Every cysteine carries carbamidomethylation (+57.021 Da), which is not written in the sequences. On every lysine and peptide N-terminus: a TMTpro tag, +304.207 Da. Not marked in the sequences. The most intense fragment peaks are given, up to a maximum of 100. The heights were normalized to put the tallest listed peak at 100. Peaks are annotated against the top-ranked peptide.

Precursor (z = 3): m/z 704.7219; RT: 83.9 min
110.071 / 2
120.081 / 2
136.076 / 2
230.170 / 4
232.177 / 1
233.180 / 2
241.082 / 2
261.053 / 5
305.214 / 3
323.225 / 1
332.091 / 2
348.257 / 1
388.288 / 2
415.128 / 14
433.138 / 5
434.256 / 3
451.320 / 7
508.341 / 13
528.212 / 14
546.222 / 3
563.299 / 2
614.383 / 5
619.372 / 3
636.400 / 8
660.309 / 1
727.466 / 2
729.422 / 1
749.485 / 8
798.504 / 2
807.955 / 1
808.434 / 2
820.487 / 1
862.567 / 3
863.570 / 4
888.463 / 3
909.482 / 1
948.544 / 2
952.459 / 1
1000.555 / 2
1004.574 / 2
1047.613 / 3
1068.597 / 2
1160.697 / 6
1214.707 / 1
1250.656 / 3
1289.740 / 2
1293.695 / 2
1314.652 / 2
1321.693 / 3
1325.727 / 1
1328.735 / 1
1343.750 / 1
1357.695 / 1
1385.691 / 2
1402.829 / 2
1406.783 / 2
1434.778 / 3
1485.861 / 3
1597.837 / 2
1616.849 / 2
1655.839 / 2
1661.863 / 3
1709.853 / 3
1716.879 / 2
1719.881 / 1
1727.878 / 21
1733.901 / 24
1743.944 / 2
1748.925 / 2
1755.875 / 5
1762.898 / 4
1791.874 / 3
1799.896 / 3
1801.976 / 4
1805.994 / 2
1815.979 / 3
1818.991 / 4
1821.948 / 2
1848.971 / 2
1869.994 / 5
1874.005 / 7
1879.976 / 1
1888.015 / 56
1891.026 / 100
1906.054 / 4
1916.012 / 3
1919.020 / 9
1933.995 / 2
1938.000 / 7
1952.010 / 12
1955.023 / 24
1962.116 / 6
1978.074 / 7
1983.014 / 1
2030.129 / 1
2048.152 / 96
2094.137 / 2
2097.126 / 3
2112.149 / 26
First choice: not identified
Observed mass: 2111.144 Da

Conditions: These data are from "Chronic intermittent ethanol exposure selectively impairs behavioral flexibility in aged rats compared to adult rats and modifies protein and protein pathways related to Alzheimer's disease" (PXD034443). The material is from Rattus norvegicus. Sample details: material: hippocampus; time: aged (70 weeks old at start); tmt mix: ethanol gavage and water gavage rats; fraction: 23. Digestion: trypsin. What were the spectra measured on? Q Exactive HF.